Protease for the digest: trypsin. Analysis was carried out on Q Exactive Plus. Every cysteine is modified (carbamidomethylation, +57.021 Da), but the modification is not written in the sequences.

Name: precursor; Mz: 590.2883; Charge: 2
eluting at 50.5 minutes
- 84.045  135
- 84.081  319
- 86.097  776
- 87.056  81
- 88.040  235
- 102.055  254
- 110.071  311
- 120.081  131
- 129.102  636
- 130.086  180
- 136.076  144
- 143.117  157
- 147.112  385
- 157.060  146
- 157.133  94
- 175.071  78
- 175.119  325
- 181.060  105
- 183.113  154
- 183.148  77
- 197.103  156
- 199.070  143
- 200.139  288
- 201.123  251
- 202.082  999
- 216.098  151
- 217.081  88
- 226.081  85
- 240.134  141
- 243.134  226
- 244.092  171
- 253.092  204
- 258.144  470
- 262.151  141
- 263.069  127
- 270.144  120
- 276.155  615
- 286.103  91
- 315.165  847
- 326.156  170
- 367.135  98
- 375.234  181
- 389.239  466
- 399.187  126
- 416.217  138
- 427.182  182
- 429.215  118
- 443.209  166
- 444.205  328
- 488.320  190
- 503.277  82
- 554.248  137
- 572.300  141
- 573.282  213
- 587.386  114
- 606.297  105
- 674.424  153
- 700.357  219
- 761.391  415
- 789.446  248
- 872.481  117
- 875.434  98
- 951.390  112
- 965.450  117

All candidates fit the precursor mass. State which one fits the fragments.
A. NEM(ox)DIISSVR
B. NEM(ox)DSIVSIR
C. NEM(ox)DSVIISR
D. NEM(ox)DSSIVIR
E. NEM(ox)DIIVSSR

C
Series b and y, matched ions: 4 for A, 6 for B, 8 for C, 5 for D and 5 for E.

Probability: 0.99
Assigned peaks: imm E-H2O at 84.045, imm L/I at 86.097, a1 at 87.056, imm D at 88.040, imm E at 102.055, y1 at 175.119, a2 at 216.098, b2-H2O at 226.081, b2 at 244.092, y2 at 262.151, y3 at 375.234, y4 at 488.320, y5 at 587.386, y6 at 674.424, y7 at 789.446, y8-CH4SO at 872.481